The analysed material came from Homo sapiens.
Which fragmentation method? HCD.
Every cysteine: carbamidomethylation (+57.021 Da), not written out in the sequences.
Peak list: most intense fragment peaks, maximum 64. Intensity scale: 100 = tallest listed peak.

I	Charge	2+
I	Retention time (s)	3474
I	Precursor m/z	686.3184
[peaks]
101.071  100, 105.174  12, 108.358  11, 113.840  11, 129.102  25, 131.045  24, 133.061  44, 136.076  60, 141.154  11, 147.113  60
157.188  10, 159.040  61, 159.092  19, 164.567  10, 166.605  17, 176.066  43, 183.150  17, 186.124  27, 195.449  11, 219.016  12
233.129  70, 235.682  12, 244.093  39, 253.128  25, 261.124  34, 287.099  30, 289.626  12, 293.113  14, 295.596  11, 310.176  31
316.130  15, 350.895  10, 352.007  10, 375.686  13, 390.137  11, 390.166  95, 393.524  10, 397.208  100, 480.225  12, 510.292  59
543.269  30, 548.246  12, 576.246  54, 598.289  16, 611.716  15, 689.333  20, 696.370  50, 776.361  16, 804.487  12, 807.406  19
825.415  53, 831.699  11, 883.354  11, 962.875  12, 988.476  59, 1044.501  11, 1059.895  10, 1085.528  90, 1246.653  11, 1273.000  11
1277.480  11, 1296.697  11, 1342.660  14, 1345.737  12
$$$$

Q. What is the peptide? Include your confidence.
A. [Carbamyl]-DQPYEWLSYK 99%

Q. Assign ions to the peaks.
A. 101.071 = immonium Q, 129.102 = y1-H2O+, 131.045 = a1+, 136.076 = immonium Y, 147.113 = y1+, 159.040 = b1+, 159.092 = immonium W, 233.129 = internal-PY-CO, 261.124 = internal-PY, 287.099 = b2+, 293.113 = internal-YE, 310.176 = y2+, 316.130 = internal-EW, 390.166 = internal-PYE, 397.208 = y3+, 510.292 = y4+, 543.269 = y8++, 576.246 = internal-PYEW, 598.289 = y9-H2O++, 689.333 = internal-PYEWL, 696.370 = y5+, 776.361 = internal-PYEWLS, 807.406 = y6-H2O+, 825.415 = y6+, 988.476 = y7+, 1085.528 = y8+